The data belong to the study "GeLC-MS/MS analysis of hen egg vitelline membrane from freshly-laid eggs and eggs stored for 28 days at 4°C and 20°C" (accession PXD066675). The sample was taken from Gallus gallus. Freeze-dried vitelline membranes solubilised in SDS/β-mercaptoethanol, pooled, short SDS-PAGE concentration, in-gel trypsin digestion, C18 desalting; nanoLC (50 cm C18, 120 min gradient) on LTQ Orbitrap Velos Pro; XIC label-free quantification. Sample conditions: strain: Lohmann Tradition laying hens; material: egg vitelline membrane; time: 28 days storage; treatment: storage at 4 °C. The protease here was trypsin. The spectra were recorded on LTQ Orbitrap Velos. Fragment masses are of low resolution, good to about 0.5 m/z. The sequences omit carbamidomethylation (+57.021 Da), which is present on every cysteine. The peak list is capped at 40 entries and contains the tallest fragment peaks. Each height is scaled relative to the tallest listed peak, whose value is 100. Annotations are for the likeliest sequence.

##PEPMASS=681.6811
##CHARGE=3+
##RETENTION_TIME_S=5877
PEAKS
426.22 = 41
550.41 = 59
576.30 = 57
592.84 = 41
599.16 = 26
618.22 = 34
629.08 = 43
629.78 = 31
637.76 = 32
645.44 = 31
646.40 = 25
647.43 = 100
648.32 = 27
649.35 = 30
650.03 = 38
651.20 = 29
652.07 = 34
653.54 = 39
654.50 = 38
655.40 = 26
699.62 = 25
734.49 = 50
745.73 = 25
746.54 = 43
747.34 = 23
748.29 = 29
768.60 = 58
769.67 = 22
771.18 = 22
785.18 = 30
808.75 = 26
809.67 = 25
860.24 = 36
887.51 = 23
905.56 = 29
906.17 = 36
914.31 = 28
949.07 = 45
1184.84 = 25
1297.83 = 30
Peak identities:
| m/z | ion |
|---|---|
| 576.30 | y5 |
| 592.84 | b10^2 |
| 647.43 | y6 |
| 648.32 | y6 isotope |
| 649.35 | b11^2 |
| 734.49 | b13^2 |
| 746.54 | y7 |
| 747.34 | y7 isotope |
| 785.18 | b14^2 |
| 905.56 | b16^2 |
| 949.07 | b17^2 |
| 1297.83 | b11 |
Proposed sequence: VVETNYDEYALVATQISK
Match confidence: 0.60
Could also be: nothing close
Observed mass: 2042.021 Da